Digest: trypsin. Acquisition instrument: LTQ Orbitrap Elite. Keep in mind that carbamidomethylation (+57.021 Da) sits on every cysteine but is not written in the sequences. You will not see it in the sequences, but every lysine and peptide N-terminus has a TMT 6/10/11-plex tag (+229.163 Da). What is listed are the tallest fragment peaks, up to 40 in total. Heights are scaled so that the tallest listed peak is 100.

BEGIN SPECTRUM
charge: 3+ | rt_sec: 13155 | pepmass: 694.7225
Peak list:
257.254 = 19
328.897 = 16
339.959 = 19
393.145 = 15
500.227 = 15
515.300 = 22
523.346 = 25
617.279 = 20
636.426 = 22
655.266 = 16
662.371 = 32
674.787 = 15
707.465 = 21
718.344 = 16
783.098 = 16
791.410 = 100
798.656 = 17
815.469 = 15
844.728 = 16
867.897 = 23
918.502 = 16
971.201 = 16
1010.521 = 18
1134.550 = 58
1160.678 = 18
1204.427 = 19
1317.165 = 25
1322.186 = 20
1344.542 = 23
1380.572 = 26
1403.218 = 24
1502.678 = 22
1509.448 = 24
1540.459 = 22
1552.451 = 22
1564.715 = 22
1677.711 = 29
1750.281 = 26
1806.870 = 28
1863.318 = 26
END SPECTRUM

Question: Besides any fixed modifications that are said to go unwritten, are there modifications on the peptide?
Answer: No.

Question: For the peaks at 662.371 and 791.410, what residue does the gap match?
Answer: The spacing of 129.039 matches glutamate (E), whose residue mass is 129.043.

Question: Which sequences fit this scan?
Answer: DVAFEVEDLQAIFK [0.99]

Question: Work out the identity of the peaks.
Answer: [(515.300, "b3"), (523.346, "y2"), (636.426, "y3"), (662.371, "b4"), (707.465, "y4"), (791.410, "b5"), (1134.550, "b8")]